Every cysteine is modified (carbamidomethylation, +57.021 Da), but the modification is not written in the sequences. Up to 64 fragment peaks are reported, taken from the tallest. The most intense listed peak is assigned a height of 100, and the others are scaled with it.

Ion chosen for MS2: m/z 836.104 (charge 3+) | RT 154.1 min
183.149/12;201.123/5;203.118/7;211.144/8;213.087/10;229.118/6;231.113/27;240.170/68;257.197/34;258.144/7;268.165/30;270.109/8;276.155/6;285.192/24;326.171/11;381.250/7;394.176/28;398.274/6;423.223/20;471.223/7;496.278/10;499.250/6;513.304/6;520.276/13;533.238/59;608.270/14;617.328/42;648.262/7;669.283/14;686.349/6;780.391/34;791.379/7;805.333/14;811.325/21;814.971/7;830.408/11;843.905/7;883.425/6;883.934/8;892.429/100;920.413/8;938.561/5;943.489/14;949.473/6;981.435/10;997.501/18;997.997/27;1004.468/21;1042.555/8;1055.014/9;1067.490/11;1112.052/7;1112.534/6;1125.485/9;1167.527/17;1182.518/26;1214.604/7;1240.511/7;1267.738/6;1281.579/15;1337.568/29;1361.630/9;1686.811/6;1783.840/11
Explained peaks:
int(PL-CO)	183.149
int(ID-CO)	201.123
int(PL)	211.144
int(DP)	213.087
int(ID)	229.118
a2	257.197
y2-H2O	258.144
b2-NH3	268.165
y2	276.155
b2	285.192
int(IDP)	326.171
b3-NH3	381.250
b3	398.274
y3	423.223
int(PPFE)	471.223
b4-NH3	496.278
b4	513.304
y4	520.276
y5	617.328
y6	780.391
y14 2+	843.905
y15-H2O 2+	883.425
y15-H2O 2+ M+1	883.934
y15 2+	892.429
y17 2+	997.501
y17 2+ M+1	997.997
y18 2+	1055.014
y11	1361.630
y14	1686.811
y15	1783.840
Candidate peptides: {"(carb)-KIIDPLPPIDHSEIDYPPFEK": "99%"}
Formula: C117H176N26O35
Monoisotopic mass: 2505.2791 Da
Intensity explained: 49%
Cleavages seen: 11 of 20
Taxon: Homo sapiens
Observed mass: 2505.290 Da
Residues the ladder does not order: K1-I2, P5-L6, P8-D10, H11-D15, E20-K21

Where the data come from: The sample was sourced from Homo sapiens. The protease used was trypsin. Note that fragmentation was by HCD.